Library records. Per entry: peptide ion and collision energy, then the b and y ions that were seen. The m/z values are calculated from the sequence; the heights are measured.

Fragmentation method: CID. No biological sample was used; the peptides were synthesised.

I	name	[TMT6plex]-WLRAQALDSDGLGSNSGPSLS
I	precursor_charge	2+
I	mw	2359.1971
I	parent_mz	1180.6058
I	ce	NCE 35
peak_mz;norm. int. %;Annotation
403.219;4;y4
416.250;4;b1
460.240;2;y5
529.334;5;b2
547.272;3;y6
661.315;3;y7
685.435;6;b3
693.372;15;b10++
721.883;4;b11++
748.347;2;y8
756.472;5;b4
778.425;5;b12++
805.369;3;y9
806.936;5;b13++
850.452;4;b14++
884.530;13;b5
907.473;11;b15++
916.443;3;y19++
918.453;3;y10
950.989;9;b16++
955.568;9;b6
975.474;26;y11
979.500;13;b17++
1028.026;6;b18++
1068.652;20;b7
1071.542;41;b19++
1090.501;4;y12
1128.084;49;b20++
1183.678;43;b8
1270.711;6;b9
1292.560;2;y14
1385.737;100;b10
1405.644;1;y15
1442.759;5;b11
1476.681;2;y16
1555.843;16;b12
1612.865;6;b13
1699.896;4;b14
1813.939;6;b15
1831.878;3;y19
1900.971;3;b16
1944.962;3;y20
1957.993;5;b17

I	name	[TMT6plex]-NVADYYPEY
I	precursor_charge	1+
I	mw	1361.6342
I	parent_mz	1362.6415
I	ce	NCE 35
peak_mz;norm. int. %;Annotation
443.282;4;b2
514.319;5;b3
629.346;50;b4
792.409;47;b5
955.472;100;b6
1052.525;2;b7
1181.568;18;b8

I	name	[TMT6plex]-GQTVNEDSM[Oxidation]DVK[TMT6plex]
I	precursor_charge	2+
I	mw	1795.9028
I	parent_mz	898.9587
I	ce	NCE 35
peak_mz;norm. int. %;Annotation
287.192;2;b1
376.276;23;y1
415.250;12;b2
475.344;91;y2
516.298;6;b3
590.371;9;y3
615.366;16;b4
691.837;2;y10++
729.409;13;b5
737.406;3;y4
755.866;2;y11++
824.439;55;y5
858.452;71;b6
939.465;10;y6
973.479;100;b7
1060.511;7;b8
1068.508;3;y7
1182.551;14;y8
1207.546;3;b9
1281.619;4;y9
1322.573;59;b10
1382.667;3;y10
1421.642;18;b11
1510.726;1;y11

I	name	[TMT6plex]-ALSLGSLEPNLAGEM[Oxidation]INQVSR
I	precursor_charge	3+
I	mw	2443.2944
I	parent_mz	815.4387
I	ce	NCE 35
peak_mz;norm. int. %;Annotation
262.151;7;y2
301.207;3;b1
358.706;3;y6++
361.219;14;y3
414.291;5;b2
489.278;15;y4
496.745;3;y8++
501.323;11;b3
525.256;6;y9++
560.774;12;y10++
603.321;32;y5
614.407;12;b4
617.316;7;y11++
671.429;9;b5
674.338;2;y12++
716.405;14;y6
722.864;100;y13++
758.461;20;b6
787.386;31;y14++
843.928;7;y15++
863.440;15;y7
871.545;19;b7
887.444;3;y16++
915.954;6;y17++
972.496;10;y18++
992.483;6;y8
1000.588;80;b8
1016.012;4;y19++
1049.504;30;y9
1072.554;2;y20++
1097.640;1;b9
1120.542;15;y10
1211.683;3;b10
1233.626;2;y11
1324.767;5;b11
1347.669;1;y12
1395.804;7;b12
1444.721;9;y13
1452.826;1;b13
1573.764;1;y14

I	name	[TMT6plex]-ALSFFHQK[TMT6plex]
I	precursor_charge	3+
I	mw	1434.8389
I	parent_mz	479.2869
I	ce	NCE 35
peak_mz;norm. int. %;Annotation
301.207;1;b1
321.200;54;y3++
376.276;63;y1
394.734;7;y4++
414.291;3;b2
466.763;44;b6++
468.269;4;y5++
501.323;8;b3
504.334;100;y2
511.785;2;y6++
530.792;49;b7++
568.327;2;y7++
641.393;31;y3
648.392;35;b4
795.460;90;b5
932.519;3;b6

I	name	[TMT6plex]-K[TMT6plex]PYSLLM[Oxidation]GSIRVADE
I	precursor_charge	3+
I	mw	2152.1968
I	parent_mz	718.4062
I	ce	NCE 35
peak_mz;norm. int. %;Annotation
294.218;12;b1++
467.792;37;b4++
524.334;62;b5++
580.876;100;b6++
587.428;25;b1
610.321;12;y11++
654.393;50;b7++
682.904;12;b8++
846.432;37;y8
847.544;12;b3
993.467;25;y9